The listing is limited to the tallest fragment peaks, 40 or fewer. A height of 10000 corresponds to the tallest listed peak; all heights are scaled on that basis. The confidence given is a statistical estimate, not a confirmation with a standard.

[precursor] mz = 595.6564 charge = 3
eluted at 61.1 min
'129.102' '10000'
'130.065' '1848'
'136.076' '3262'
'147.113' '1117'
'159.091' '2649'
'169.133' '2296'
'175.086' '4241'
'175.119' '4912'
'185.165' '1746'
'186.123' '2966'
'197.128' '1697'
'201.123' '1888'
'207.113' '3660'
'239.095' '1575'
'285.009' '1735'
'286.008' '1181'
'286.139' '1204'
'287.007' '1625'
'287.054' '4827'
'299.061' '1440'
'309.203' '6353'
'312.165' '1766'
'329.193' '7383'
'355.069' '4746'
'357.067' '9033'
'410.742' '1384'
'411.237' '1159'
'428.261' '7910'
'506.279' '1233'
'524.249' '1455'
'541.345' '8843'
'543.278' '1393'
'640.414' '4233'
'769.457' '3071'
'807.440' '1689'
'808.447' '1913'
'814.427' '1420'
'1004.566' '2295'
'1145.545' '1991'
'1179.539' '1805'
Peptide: GKLEDLTGW[+15.9949]EVIVGPR (0.90)
Formula: C80H129N21O25 | Precursor mass error: +0.3 ppm | Matched intensity: 39% | Backbone bonds with an ion: 9 of 15 | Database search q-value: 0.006 | Order not fixed by the main ion series: G1-K2, L3-D5, L6-G8, G14-P15
Assignments: 541.345 y5, 428.261 y4, 329.193 y3, 175.119 y1, 640.414 y6, 769.457 y7, 186.123 b2, 159.091 imm W, 1145.545 b10, 312.165 y3-NH3, 814.427 b8, 543.278 b5, 411.237 y4-NH3

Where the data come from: Sample source (organism): Moorella thermoacetica ATCC 39073. Sample details: strain: ATCC 39073; material: spores; treatment: sporulation at 55 °C; medium: meat liver agar; extract: total spore protein extract. Protein cleavage by trypsin. How were the spectra acquired? On Exactive Plus, using HCD.